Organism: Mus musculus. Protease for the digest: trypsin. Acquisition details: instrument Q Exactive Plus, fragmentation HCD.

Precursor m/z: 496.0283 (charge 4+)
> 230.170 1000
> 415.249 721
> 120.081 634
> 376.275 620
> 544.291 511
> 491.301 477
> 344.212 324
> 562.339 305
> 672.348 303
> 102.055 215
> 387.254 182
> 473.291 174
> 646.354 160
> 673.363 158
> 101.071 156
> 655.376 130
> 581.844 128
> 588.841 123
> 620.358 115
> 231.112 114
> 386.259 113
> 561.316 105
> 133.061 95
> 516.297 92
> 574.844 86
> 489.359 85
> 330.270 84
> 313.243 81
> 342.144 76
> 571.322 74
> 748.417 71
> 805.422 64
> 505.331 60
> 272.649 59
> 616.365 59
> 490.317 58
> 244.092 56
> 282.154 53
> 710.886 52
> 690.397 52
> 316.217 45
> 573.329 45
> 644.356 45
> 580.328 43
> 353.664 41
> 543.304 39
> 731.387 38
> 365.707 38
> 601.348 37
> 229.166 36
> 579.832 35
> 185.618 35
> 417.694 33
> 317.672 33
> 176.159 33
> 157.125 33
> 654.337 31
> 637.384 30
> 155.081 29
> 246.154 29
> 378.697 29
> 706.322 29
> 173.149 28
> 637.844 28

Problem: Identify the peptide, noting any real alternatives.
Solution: [+229.1629]-NAEQFK[+229.1629]DQADK[+229.1629] - 99%

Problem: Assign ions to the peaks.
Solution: 101.071 (immonium Q), 102.055 (immonium E), 120.081 (immonium F), 230.170 (cleaved tag), 244.092 (int DQ), 246.154 (y(2)++), 316.217 (a(1)+), 344.212 (b(1)+), 376.275 (y(1)+), 387.254 (a(2)+), 415.249 (b(2)+), 473.291 (y(2)-H2O+), 491.301 (y(2)+), 505.331 (int FK[+229.1629]), 516.297 (a(3)+), 544.291 (b(3)+), 562.339 (y(3)+), 573.329 (y(6)-NH3++), 579.832 (b(6)-H2O++), 580.328 (b(6)-NH3++), 581.844 (y(6)++), 588.841 (b(6)++), 601.348 (int K[+229.1629]DQ), 620.358 (int FK[+229.1629]D), 637.844 (b(7)-NH3++), 644.356 (a(4)+), 646.354 (b(7)++), 654.337 (b(4)-H2O+), 655.376 (y(7)++), 672.348 (b(4)+), 673.363 (y(4)-NH3+), 690.397 (y(4)+), 710.886 (y(8)-NH3++), 748.417 (int QFK[+229.1629]D), 805.422 (y(5)+)

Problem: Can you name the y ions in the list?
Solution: y1, y2, y3, y4, y5, y6 and y7.